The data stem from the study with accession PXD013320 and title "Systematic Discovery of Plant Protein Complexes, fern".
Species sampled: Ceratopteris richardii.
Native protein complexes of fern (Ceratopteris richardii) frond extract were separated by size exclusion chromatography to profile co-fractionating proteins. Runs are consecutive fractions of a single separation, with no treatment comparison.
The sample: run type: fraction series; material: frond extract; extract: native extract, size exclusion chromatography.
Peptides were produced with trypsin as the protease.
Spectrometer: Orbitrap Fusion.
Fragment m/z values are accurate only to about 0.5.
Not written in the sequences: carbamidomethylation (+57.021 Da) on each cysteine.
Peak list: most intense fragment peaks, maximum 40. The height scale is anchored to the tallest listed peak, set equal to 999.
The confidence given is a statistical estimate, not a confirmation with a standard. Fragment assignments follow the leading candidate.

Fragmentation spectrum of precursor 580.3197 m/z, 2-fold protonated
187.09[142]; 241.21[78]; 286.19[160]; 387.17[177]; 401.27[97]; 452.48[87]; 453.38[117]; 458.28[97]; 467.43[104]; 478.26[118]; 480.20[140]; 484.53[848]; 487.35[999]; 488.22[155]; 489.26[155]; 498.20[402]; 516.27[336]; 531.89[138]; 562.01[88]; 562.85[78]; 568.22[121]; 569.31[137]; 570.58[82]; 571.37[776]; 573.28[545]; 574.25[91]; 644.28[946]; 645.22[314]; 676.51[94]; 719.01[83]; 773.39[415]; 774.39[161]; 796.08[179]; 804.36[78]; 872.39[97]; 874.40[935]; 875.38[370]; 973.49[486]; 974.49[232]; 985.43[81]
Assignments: y3 +LLR at 401.27; y4 +G at 458.28; y5 +N(deam) at 573.28; y6 +A at 644.28; y7 +E at 773.39; y8 +T at 874.40; y9 +V at 973.49; y9^2+ at 487.35; b2 +SV at 187.09; b3 +V at 286.19; b4 +T at 387.17; b5 +E at 516.27; b9 at 872.39; b10 +L at 985.43; y9-H2O^2+ at 478.26; b5-H2O at 498.20; b6-H2O at 569.31; prec-H2O^2+ at 571.37; y5 iso1 at 574.25; y6 iso1 at 645.22; y7 iso1 at 774.39; y8 iso1 at 875.38; y9 iso1 at 974.49
Sequences that fit: {"SVVTEAN(deam)GLLR": "99%"}
Monoisotopic mass: 1158.6245 Da
Precursor mass error: +0.3 ppm
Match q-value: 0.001
Source protein: FAD-binding PCMH-type domain-containing protein (KP509_10G012700, A0A8T2TW97)
Location: 529-539
Order not fixed by the main ion series: S1-V2